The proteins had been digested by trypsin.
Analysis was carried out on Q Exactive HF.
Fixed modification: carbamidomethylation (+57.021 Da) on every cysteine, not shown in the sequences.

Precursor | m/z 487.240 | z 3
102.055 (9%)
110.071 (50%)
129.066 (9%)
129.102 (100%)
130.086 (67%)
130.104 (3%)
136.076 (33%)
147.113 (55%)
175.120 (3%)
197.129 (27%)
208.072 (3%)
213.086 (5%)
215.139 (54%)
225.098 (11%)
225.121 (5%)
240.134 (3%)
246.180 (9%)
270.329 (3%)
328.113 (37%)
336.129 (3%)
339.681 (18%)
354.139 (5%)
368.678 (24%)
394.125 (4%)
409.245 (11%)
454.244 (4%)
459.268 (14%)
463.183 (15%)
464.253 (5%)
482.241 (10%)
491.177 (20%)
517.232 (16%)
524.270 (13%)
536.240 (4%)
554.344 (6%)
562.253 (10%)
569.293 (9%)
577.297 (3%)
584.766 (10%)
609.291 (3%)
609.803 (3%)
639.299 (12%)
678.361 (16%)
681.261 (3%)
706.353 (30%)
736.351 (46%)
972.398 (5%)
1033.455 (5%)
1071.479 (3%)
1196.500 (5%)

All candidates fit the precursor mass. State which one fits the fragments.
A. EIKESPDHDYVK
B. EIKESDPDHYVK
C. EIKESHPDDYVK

It's C: EIKESHPDDYVK. Per candidate, the matched b and y ions number 5 for A, 4 for B and 8 for C.

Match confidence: 0.99
Peak identities: 102.055: a1, 110.071: imm(H), 129.102: y1-H2O, 130.086: y1-NH3, 130.104: y1-H2O isotope, 136.076: imm(Y), 147.113: y1, 213.086: internal PD, 215.139: a2, 225.098: internal SH, 225.121: b2-H2O, 246.180: y2, 328.113: internal PDD, 336.129: internal ESH-H2O, 354.139: internal ESH, 368.678: y6²⁺, 394.125: internal DDY, 409.245: y3, 491.177: internal PDDY, 517.232: b9-H2O²⁺, 524.270: y4, 536.240: y9-H2O²⁺, 569.293: b5-H2O, 609.291: y10²⁺, 639.299: y5, 706.353: b6-H2O, 736.351: y6, 1033.455: b9-H2O, 1071.479: y9-H2O